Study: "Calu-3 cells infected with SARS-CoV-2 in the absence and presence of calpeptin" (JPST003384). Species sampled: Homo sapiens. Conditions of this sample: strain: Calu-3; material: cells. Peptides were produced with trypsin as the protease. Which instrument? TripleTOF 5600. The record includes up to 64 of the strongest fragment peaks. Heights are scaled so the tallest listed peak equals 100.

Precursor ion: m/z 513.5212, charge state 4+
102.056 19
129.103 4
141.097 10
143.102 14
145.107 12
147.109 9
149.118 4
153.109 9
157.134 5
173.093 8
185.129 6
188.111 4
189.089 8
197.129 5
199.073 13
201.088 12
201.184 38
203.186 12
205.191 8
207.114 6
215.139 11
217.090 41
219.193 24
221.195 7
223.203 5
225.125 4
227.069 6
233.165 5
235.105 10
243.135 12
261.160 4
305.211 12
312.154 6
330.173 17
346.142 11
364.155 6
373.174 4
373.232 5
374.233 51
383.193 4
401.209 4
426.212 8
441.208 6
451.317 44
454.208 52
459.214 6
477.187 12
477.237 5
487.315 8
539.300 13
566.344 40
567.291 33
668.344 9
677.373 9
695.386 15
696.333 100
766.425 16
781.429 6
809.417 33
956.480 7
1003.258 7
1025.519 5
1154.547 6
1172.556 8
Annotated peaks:
696.333	b3
454.208	b1
451.317	y1
566.344	y2
567.291	b2
809.417	b4
102.056	E immonium
766.425	y4
695.386	y3
539.300	a2
243.135	internal LE
201.088	internal AE
305.211	intact tag
215.139	internal LE-CO
235.105	internal FS
677.373	y3-H2O
668.344	a3
173.093	internal AE-CO
1172.556	b7
426.212	a1
956.480	b5
1154.547	b7-H2O
185.129	internal LA
207.114	internal FS-CO
157.134	internal LA-CO
233.165	internal LF-CO
261.160	internal LF
Match: [iTRAQ8plex]-C[Methylthio]LELFSELAEDK[iTRAQ8plex] (prob. 99%)
Mods: an iTRAQ 8-plex tag on the N-terminus, methylthio (MMTS) blocking on C1 and an iTRAQ 8-plex tag on K12
Calculated mass: 2050.0576 Da
Error: -0.9 ppm
Bond coverage: 10 of 11
Protein: Heat shock protein HSP 90-beta (HSP90AB1, P08238)
Precursor neutral mass: 2050.056 Da
Order not shown by the fragments: S6-E7